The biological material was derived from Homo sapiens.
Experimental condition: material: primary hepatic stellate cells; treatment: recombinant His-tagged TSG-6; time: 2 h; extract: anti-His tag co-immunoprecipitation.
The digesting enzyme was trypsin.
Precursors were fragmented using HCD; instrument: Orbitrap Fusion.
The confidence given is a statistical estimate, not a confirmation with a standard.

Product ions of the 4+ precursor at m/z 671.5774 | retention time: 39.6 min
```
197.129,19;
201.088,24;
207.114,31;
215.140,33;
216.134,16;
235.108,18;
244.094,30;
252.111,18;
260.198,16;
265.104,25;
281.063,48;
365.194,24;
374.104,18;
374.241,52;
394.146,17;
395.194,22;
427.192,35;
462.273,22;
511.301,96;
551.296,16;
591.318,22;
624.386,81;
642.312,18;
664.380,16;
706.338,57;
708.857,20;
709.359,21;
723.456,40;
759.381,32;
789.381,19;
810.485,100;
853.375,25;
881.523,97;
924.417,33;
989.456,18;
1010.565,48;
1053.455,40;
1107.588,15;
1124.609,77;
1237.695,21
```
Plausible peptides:
* FSKVEDM(+15.99)AELTC(+47.98)LNEASVLHNLR (confidence 30%)
Neutral mass: 2682.280 Da
Marked peaks: a2 207.114, b2 235.108, LHN internal 365.194, b7^2 427.192, b4 462.273, b5 591.318, b6 706.338, y12^2 708.857, y12^2 iso1 709.359, y13^2 759.381, b7-CH4SO 789.381, b7 853.375, b8 924.417, b9-CH4SO 989.456, b9 1053.455